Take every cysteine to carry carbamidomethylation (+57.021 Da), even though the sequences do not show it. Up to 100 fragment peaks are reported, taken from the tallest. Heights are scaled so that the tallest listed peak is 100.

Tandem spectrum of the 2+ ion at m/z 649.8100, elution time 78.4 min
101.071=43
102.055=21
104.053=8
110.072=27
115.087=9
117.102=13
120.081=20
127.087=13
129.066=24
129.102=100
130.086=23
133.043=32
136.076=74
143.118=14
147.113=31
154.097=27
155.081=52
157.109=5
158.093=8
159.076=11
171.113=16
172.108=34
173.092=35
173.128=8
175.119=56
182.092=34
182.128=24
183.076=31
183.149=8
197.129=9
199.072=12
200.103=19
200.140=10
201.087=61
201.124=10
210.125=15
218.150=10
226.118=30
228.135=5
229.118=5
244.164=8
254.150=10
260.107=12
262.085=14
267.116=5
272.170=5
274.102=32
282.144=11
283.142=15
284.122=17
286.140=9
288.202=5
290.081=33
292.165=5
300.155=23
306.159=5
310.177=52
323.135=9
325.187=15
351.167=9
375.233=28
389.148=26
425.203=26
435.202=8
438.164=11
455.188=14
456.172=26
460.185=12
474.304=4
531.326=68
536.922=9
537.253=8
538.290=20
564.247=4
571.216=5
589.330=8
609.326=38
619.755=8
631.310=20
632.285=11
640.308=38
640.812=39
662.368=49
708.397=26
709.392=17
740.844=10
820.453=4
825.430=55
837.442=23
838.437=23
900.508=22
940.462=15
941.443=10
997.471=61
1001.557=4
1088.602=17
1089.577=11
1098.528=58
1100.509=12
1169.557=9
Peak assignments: 101.071 (a1), 104.053 (Imm-M), 136.076 (Imm-Y), 157.109 (y1-H2O), 158.093 (y1-NH3), 172.108 (a2), 175.119 (y1), 182.092 (b2-H2O), 183.076 (b2-NH3), 200.103 (b2), 274.102 (int. TGD), 283.142 (b3-H2O), 284.122 (b3-NH3), 288.202 (y2), 375.233 (y3), 455.188 (b5-H2O), 456.172 (b5-NH3), 474.304 (y4), 531.326 (y5), 640.308 (parent-H2O^2+), 640.812 (parent-NH3^2+), 662.368 (y6), 825.430 (y7), 940.462 (y8), 997.471 (y9), 1098.528 (y10), 1169.557 (y11)
Candidate sequences:
1) QATGDYMGVSLR picked at isotope +1 (0.90)
Modified residues: none; Formula: C54H88N16O19S; Explained intensity: 39%; Species: Homo sapiens; Precursor neutral mass: 1297.605 Da (M+1 peak)

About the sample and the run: Organism of origin: Homo sapiens. Enzyme used for proteolysis: trypsin. Fragment ions were generated by HCD.